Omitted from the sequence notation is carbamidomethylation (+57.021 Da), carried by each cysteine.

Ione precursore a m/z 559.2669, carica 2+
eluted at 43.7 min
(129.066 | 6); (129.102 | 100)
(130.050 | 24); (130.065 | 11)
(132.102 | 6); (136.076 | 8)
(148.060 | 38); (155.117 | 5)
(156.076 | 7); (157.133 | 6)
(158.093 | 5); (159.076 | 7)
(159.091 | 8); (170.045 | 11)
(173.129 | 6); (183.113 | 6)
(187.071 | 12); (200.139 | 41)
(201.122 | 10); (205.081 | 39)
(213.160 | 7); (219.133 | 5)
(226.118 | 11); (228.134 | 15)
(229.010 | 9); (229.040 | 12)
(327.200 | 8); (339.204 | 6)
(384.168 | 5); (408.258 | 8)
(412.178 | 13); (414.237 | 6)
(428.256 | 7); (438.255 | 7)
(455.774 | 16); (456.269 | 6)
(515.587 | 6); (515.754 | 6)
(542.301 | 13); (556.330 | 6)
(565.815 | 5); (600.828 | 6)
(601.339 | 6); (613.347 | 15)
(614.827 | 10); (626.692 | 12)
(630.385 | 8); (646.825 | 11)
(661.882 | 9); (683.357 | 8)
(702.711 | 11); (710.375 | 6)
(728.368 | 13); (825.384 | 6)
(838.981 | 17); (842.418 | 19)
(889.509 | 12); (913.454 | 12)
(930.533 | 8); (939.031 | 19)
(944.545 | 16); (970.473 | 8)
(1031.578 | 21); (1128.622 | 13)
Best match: KGDLQWNAGE
ID confidence: 99%
PTMs: none
Molecular formula: C48H72N14O17
Calculated monoisotopic mass: 1116.5200 Da
Mass error: -0.7 ppm
Intensity explained: 25%
Cleavages seen: 6 of 9
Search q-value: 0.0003
Protein: Clathrin coat assembly protein AP180 (SNAP91, O60641)
Location: 777-786
Organism: Homo sapiens
Observed mass: 1116.519 Da
Explained peaks: y1-H2O (130.050), y1 (148.060), immonium W (159.091), y2-H2O (187.071), y2 (205.081), b4 (414.237), b5 (542.301), b6 (728.368), b7-NH3 (825.384), b7 (842.418), b8 (913.454), b9 (970.473)

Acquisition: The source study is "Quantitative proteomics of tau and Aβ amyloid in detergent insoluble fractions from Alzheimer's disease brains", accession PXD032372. The sample originates from Homo sapiens. The proteins underwent Lys-N digestion. Recorded with HCD fragmentation (instrument: Orbitrap Eclipse).